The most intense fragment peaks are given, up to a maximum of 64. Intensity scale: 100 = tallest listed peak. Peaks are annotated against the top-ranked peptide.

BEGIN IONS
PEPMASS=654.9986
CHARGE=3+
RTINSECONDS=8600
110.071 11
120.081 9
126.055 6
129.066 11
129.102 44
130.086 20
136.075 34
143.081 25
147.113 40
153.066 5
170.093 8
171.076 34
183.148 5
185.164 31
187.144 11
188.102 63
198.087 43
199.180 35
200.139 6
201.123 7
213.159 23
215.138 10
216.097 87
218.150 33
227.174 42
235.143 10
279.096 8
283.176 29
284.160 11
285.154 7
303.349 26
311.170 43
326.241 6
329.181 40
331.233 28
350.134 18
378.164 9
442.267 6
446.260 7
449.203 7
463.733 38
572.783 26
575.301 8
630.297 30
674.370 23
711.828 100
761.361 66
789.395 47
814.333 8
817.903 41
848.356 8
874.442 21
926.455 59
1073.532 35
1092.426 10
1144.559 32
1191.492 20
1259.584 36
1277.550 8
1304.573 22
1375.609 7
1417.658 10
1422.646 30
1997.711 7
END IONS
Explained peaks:
147.113  y1
218.150  y2
331.233  y3
446.260  y4
575.301  y5
674.370  y6
789.395  y7
926.455  y8
463.733  y8 2+
1073.532  y9
1144.559  y10
572.783  y10 2+
1259.584  y11
630.297  y11 2+
1422.646  y12
711.828  y12 2+
761.361  y13 2+
817.903  y14 2+
874.442  y15 2+
216.097  b2
329.181  b3
442.267  b4
129.102  y1-H2O
130.086  y1-NH3
200.139  y2-H2O
201.123  y2-NH3
198.087  b2-H2O
311.170  b3-H2O
188.102  a2
185.164  int(LV-CO)
187.144  int(TL-CO)
199.180  int(LL-CO)
213.159  int(LV)
215.138  int(TL)
227.174  int(LL)
279.096  int(YD)
326.241  int(LLV)
350.134  int(YDA)
378.164  int(VYD)
449.203  int(VYDA)
110.071  immonium H
120.081  immonium F
136.075  immonium Y
Best hit: NTLLVYDAFHDVEDLAK [secure]
Mods: none | Theoretical neutral mass: 1961.9735 Da | Mass error: +0.3 ppm | Matched intensity: 82% | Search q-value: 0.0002 | Source protein: Aconitate hydratase B (acnB, B9L6J0) | Neutral mass: 1961.974 Da | Order not shown by the fragments: N1-T2

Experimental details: The sample was obtained from Nautilia sp. PV-1. Enzyme: trypsin. Mass spectrometer used: Q Exactive HF.